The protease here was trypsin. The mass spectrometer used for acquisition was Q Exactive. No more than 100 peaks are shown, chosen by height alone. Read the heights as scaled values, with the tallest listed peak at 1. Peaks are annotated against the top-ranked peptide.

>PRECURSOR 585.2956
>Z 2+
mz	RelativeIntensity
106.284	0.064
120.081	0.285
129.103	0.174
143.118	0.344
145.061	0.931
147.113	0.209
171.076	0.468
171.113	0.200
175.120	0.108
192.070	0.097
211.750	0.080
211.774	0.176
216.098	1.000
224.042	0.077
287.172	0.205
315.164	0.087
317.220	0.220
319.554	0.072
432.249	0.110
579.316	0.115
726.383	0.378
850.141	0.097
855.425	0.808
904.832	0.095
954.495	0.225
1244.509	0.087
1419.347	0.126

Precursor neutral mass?
Neutral mass = 2 × (m/z − 1.00728) = 1168.577 Da.

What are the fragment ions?
216.098 b3, 145.061 b2, 855.425 y7, 726.383 y6, 143.118 int(AV-CO), 120.081 immonium F, 954.495 y8, 317.220 y3, 147.113 y1, 287.172 a4, 171.113 int(AV), 129.103 y1-H2O, 579.316 y5, 432.249 y4, 315.164 b4

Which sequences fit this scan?
SGAVEFFDGLK, firm, 99%

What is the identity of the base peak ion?
The signal at m/z 216.098 corresponds to b3, namely the first 3 residues (SGA), charge 1+.

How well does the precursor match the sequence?
The computed m/z is 585.2955; the error is therefore +0.2 ppm.

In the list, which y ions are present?
y1, y3, y4, y5, y6, y7 and y8.

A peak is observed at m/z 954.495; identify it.
The annotation at m/z 954.495 is y8, which stands for the last 8 residues (VEFFDGLK), charge 1+.